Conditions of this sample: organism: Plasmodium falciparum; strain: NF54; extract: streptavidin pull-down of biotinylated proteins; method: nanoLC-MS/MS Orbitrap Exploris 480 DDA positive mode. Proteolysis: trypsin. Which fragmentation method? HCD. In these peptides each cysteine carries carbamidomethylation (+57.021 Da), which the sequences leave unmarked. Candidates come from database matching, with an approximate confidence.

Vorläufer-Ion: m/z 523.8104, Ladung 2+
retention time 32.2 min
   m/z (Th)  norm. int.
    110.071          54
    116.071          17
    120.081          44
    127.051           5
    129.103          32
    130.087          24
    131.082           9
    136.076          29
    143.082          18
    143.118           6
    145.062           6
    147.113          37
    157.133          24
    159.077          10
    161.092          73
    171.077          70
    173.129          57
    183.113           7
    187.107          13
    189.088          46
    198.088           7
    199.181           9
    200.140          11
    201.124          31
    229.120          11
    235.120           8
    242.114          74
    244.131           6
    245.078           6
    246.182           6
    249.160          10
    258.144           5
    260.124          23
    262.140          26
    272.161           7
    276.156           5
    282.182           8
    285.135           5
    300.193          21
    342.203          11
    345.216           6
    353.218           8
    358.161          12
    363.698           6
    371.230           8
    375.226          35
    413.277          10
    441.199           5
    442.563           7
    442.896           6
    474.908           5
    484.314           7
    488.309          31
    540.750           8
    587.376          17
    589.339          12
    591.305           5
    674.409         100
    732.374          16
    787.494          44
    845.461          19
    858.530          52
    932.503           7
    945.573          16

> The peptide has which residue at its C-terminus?
Lysine, written K.

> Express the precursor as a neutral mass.
Taking the proton mass 1.00728 off the m/z and then multiplying by 2 gives 1045.606 Da.

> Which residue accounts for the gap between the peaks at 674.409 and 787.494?
The spacing comes out at 113.085. That corresponds to leucine or isoleucine (L/I), residue mass 113.084.

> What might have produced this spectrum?
TSAISVLLDK
How sure: high, 99%

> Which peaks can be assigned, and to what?
674.409	y6
242.114	b3-18
161.092	a2
171.077	b2-18
173.129	int IS-28
858.530	y8
189.088	b2
787.494	y7
147.113	y1
375.226	y3
129.103	y1-18
201.124	int IS
488.309	y4
262.140	y2
130.087	y1-17
260.124	b3
300.193	int ISV
587.376	y5
187.107	int SV
342.203	int LLD
229.120	int LD
413.277	int ISVL
159.077	int SA
131.082	int SA-28
282.182	int ISV-18
371.230	int AISV
183.113	int IS-18
272.161	int SAI
244.131	y2-18

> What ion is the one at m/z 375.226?
m/z 375.226: y3, the last 3 residues (LDK), charge 1+.

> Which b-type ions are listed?
b2 and b3.